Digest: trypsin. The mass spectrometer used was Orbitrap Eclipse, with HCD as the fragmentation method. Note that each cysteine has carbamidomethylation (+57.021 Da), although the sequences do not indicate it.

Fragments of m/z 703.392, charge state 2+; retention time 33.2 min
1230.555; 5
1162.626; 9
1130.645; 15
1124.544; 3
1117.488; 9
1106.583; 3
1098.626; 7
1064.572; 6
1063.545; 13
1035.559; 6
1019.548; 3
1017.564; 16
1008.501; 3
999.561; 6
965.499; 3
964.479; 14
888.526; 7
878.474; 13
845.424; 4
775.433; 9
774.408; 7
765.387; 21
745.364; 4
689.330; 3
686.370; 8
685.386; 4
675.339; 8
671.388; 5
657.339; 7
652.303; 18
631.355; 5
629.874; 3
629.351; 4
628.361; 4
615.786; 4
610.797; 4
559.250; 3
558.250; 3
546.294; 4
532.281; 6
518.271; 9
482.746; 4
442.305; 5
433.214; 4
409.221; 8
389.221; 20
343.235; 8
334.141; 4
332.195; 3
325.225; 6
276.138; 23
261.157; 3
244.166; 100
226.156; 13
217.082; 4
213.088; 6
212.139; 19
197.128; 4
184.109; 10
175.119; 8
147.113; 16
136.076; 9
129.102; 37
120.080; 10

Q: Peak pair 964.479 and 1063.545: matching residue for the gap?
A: The distance between the peaks is 99.066, which fits the residue mass of valine (V), 99.068.

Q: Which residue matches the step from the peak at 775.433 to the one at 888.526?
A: Observed difference: 113.093. Matching residue: leucine or isoleucine (L/I). Residue mass: 113.084.

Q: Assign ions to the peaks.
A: 120.080 = imm F; 129.102 = y1-18; 147.113 = y1; 197.128 = int(VP); 212.139 = b2-64; 226.156 = y2-18; 244.166 = y2; 276.138 = b2; 325.225 = y3-18; 332.195 = int(LFA); 334.141 = int(FAD); 343.235 = y3; 389.221 = b3; 442.305 = y4; 482.746 = b8^2; 518.271 = b4; 532.281 = b9^2; 628.361 = y6; 629.874 = y11^2; 631.355 = b5; 775.433 = y7; 888.526 = y8; 964.479 = b8; 999.561 = y9-18; 1017.564 = y9; 1035.559 = a9; 1063.545 = b9; 1098.626 = b10-64; 1130.645 = y10; 1162.626 = b10

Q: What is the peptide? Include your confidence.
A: M[Oxidation]KIELFADVVPK
Confidence in the match: 99%
Lower-ranked matches: none found

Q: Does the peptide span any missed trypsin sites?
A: 1 (after K2).